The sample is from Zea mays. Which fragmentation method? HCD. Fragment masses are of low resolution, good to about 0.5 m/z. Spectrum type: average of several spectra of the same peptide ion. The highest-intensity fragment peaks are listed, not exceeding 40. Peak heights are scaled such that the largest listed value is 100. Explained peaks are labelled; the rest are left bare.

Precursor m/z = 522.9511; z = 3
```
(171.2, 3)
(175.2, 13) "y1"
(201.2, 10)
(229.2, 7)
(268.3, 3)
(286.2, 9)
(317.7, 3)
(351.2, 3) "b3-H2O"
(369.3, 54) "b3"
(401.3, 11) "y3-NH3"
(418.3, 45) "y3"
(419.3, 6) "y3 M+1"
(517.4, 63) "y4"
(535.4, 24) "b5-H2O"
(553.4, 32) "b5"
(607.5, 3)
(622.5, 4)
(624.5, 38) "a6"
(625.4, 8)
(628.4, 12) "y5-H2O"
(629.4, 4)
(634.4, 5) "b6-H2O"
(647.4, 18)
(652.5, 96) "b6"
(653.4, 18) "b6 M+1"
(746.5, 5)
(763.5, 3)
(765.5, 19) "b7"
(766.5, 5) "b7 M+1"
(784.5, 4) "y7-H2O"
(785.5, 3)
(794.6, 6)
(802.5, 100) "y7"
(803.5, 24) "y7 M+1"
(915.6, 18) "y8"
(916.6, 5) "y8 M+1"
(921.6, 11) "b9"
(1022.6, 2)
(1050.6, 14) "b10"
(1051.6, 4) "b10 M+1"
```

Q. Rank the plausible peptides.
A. {"RPDPSVLGVEVWGR": 0.99}

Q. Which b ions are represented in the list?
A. b3, b5, b6, b7, b9 and b10.

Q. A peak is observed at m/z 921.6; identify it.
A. m/z 921.6 corresponds to b9, i.e. the first 9 residues (RPDPSVLGV), charge 1+.

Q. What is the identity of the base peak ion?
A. Ion: y7. m/z: 802.5. Corresponds to the last 7 residues (GVEVWGR), charge 1+.

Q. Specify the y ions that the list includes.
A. y1, y3, y4, y7 and y8.